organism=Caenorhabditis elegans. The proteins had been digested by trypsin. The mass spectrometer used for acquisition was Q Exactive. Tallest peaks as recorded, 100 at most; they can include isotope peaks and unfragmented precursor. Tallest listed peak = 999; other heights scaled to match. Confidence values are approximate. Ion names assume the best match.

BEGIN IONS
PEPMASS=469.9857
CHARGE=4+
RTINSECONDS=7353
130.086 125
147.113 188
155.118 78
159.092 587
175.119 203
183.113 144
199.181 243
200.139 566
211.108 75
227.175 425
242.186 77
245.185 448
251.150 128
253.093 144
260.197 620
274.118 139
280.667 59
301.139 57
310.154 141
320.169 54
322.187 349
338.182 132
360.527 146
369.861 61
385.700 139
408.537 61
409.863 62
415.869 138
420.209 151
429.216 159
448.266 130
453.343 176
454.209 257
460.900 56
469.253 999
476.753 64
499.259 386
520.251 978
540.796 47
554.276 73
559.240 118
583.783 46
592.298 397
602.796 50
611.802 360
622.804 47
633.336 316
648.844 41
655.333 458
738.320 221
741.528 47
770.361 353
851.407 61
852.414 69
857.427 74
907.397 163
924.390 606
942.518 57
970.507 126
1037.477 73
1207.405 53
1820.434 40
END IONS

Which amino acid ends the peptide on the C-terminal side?
R, arginine.

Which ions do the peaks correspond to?
175.12 y(1), 322.19 y(2), 655.33 y(4), 770.36 y(5), 454.21 y(6)++, 554.28 y(8)++, 622.80 y(9)++, 520.25 b(4), 633.34 b(5), 385.70 b(6)++, 857.43 b(7), 429.22 b(7)++, 970.51 b(8), 369.86 b(9)+++, 611.80 b(10)++, 420.21 b(7)-H2O++, 476.75 b(8)-H2O++, 602.80 b(10)-H2O++, 942.52 a(8), 251.15 int(LH), 253.09 int(HD), 320.17 int(LHS-H2O), 338.18 int(LHS), 159.09 imm. W

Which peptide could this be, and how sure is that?
- TRFDLHSIHDWFFR - 99%

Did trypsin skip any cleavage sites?
1 left uncut: after R2.

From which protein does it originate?
Endonuclease/exonuclease/phosphatase family protein (C01B10.3, Q17543), residues 285 to 298.